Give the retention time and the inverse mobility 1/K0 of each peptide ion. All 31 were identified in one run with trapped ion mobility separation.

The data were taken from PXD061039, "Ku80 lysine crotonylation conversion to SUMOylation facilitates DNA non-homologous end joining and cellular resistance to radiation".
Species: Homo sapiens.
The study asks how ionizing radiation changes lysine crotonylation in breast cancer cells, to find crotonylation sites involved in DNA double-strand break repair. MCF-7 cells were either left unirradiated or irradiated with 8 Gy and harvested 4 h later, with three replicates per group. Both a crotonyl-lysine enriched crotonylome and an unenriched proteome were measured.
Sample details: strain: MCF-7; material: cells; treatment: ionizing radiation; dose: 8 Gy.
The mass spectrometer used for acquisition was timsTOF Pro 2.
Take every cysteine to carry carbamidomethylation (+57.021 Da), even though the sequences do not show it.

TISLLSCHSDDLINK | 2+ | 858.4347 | 38.3 min | 1.154
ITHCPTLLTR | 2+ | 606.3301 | 11.9 min | 0.930
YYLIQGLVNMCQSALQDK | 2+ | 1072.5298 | 76.1 min | 1.260
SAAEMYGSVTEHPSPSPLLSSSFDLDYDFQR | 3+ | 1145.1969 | 76.8 min | 1.118
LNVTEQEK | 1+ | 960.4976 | 5.9 min | 1.079
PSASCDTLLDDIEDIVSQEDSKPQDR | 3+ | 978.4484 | 79.6 min | 1.127
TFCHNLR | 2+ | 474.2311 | 3.0 min | 0.824
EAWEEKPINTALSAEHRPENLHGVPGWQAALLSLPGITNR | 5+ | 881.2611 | 69.3 min | 1.150
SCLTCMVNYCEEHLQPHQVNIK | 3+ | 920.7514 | 41.3 min | 1.075
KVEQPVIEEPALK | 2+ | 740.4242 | 23.4 min | 1.067
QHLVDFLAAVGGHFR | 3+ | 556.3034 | 59.2 min | 0.886
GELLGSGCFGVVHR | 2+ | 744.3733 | 32.8 min | 1.036
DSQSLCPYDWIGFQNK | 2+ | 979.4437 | 67.2 min | 1.154
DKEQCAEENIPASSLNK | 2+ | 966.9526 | 14.7 min | 1.141
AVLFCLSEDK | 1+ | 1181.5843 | 39.8 min | 1.308
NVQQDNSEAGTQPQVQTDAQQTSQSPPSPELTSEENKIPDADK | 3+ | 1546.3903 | 33.4 min | 1.197
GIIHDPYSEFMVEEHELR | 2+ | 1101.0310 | 49.8 min | 1.244
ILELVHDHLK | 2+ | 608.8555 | 23.0 min | 0.956
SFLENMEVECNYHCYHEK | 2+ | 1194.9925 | 31.4 min | 1.298
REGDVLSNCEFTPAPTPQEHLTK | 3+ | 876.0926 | 30.8 min | 0.975
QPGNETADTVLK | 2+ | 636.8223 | 12.0 min | 0.957
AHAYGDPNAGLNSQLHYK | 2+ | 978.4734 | 15.0 min | 1.175
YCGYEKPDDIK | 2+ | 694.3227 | 8.5 min | 0.995
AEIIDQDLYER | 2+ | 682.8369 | 33.5 min | 0.989
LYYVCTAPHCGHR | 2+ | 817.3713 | 8.2 min | 1.106
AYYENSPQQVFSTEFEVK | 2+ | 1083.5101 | 56.2 min | 1.258
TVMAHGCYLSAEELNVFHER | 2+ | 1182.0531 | 43.9 min | 1.301
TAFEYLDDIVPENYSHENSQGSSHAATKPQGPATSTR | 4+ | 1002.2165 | 42.9 min | 1.140
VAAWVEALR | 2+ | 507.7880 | 39.6 min | 0.855
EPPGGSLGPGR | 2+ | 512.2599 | 33.9 min | 0.818
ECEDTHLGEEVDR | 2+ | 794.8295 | 9.1 min | 1.024